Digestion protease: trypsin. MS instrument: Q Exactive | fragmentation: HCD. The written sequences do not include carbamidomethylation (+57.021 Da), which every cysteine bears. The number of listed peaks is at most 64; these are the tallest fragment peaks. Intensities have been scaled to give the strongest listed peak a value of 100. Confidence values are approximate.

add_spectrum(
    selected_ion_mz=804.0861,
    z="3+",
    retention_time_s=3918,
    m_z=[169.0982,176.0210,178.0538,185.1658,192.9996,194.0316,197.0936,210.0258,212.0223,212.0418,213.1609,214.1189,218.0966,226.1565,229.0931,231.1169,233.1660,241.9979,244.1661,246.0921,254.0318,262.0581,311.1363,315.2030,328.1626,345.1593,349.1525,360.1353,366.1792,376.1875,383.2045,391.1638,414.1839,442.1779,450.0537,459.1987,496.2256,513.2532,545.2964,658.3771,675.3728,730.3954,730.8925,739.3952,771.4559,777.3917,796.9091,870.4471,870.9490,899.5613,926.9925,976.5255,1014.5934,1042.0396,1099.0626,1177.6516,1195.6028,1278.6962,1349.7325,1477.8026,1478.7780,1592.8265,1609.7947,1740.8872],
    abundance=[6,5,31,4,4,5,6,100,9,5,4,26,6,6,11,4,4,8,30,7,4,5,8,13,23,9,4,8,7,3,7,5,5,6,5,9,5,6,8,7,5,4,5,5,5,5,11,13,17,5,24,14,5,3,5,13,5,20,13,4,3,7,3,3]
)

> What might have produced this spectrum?
VNNMVLFDQATYDKLLTEAPK
Est. probability: 99%

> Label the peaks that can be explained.
int AP = 169.10 | int VL-CO = 185.17 | b2-NH3 = 197.09 | int VL = 213.16 | b2 = 214.12 | int NM-CO = 218.10 | y2-H2O = 226.16 | int NN = 229.09 | int MV = 231.12 | y2 = 244.17 | int NM = 246.09 | b3-NH3 = 311.14 | y3 = 315.20 | b3 = 328.16 | int NMV = 345.16 | int NNM = 360.14 | int LFD = 376.19 | int FDQ = 391.16 | b4-NH3 = 442.18 | b4 = 459.20 | y5 = 545.30 | y6 = 658.38 | y12²⁺ = 675.37 | y13-H2O²⁺ = 730.40 | y13-NH3²⁺ = 730.89 | y13²⁺ = 739.40 | y7 = 771.46 | y14²⁺ = 796.91 | y15²⁺ = 870.45 | y15²⁺ 13C = 870.95 | y8 = 899.56 | y16²⁺ = 926.99 | y17²⁺ = 976.53 | y9 = 1014.59 | y18²⁺ = 1042.04 | y19²⁺ = 1099.06 | y10 = 1177.65 | y11 = 1278.70 | y12 = 1349.73 | y13 = 1477.80 | y14 = 1592.83

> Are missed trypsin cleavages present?
1; cleavage was missed after K14.